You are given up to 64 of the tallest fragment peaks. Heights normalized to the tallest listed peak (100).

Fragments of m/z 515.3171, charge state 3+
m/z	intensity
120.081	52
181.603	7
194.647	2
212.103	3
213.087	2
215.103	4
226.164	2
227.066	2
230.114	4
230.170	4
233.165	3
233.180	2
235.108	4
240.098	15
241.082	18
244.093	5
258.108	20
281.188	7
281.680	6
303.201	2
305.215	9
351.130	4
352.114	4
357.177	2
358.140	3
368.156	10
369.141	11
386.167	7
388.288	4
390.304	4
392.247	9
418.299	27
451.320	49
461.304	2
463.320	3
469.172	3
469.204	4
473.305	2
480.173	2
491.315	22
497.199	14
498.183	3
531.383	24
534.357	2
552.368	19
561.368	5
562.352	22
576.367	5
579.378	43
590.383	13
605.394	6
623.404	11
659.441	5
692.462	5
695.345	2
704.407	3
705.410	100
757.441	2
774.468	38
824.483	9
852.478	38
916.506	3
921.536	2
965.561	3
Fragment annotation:
| m/z | ion |
|---|---|
| 451.320 | y1 +K[+304.2071] |
| 226.164 | y1^2 |
| 579.378 | y2 +Q |
| 692.462 | y3 +I |
| 392.247 | b1 +[+304.2071]-S |
| 491.315 | b2 +V |
| 590.383 | b3 +V |
| 705.410 | b4 +D |
| 852.478 | b5 +F |
| 965.561 | b6 +I |
| 561.368 | y2-H2O |
| 562.352 | y2-NH3 |
| 281.680 | y2-NH3^2 |
| 473.305 | b2-H2O |
| 463.320 | a2 |
| 824.483 | a5 |
| 215.103 | internal VD |
| 120.081 | immonium F |
| 305.215 | intact tag |
Best candidate: [+304.2071]-SVVDFIQK[+304.2071] - almost certain, 99%
Modified residues: a TMTpro tag on the N-terminus and a TMTpro tag on K8
Elemental formula: C59[13C]14H120N12[15N]4O19
Calculated mass: 1542.9267 Da
Bond coverage: 7 of 7
Precursor neutral mass: 1542.929 Da

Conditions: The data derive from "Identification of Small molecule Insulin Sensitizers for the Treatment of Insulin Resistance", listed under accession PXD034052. Organism: Mus musculus. Sample details: multiplex: pooled TMTpro-16plex channels of mixed experimental conditions. The proteins were cleaved with trypsin. Note that the data were acquired on Orbitrap Eclipse with HCD fragmentation.